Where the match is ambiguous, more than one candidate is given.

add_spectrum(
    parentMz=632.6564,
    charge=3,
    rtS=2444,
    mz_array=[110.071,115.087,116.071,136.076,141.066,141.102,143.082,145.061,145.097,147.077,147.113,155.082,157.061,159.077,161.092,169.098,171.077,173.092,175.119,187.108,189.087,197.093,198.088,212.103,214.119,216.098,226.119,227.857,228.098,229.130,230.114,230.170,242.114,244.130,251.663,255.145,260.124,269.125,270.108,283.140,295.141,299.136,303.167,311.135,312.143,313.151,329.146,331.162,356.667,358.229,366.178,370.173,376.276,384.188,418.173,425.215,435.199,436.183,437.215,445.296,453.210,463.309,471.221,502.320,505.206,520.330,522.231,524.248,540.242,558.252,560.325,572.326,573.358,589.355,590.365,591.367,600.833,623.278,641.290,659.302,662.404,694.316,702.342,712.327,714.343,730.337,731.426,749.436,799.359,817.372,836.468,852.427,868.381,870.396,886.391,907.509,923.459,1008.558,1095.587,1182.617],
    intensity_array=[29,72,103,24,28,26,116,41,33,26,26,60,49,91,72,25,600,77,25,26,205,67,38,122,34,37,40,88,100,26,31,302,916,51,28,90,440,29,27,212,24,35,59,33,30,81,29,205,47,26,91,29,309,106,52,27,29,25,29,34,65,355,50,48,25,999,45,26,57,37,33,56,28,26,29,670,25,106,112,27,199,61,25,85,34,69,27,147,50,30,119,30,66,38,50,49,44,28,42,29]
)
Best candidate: STAAPGGATSSTASSAAGSK[TMT6plex]
Confidence in the match: near certain
Modified residues: a TMT 6/10/11-plex tag on K20
Chemical formula: C73[13C]4H131N22[15N]O32
Theoretical neutral mass: 1894.9435 Da
Matched intensity: 75%
Bonds covered: 14 of 19
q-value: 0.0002
Organism: Drosophila melanogaster
Precursor neutral mass: 1894.947 Da
Stretches of unproven order: S1-T2, P5-T9
Ion assignments:
internal AA-CO: 115.087
internal AS-H2O: 141.066
internal AP-CO: 141.102
internal AA: 143.082
internal GS: 145.061
internal TA-CO: 145.097
internal PG: 155.082
internal AS: 159.077
a2: 161.092
internal AP: 169.098
b2-H2O: 171.077
internal TA: 173.092
b2: 189.087
internal AGS-H2O: 198.088
internal PGG: 212.103
internal AGS: 216.098
internal APG: 226.119
internal GAT: 230.114
whole tag: 230.170
b3-H2O: 242.114
internal TAA: 244.130
y3-H2O²⁺: 251.663
b3: 260.124
internal APGG: 283.140
a4: 303.167
b4-H2O: 313.151
b4: 331.162
y1: 376.276
internal PGGAT: 384.188
y2-H2O: 445.296
y2: 463.309
internal PGGATS: 471.221
y3-H2O: 502.320
y3: 520.330
b7-H2O: 524.248
y4-H2O: 573.358
y4: 591.367
y5: 662.404
b9: 714.343
y6-H2O: 731.426
y6: 749.436
y7: 836.468
b11-H2O: 870.396
y8: 907.509
y9: 1008.558
y10: 1095.587
y11: 1182.617

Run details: The sample material stems from Drosophila melanogaster. Experimental condition: extract: iPOND streptavidin pull-down of EdU-labelled nascent chromatin; multiplexed conditions: EdU pulse and thymidine chase replicates. Cleavage enzyme: trypsin. The peptide ions were fragmented by HCD.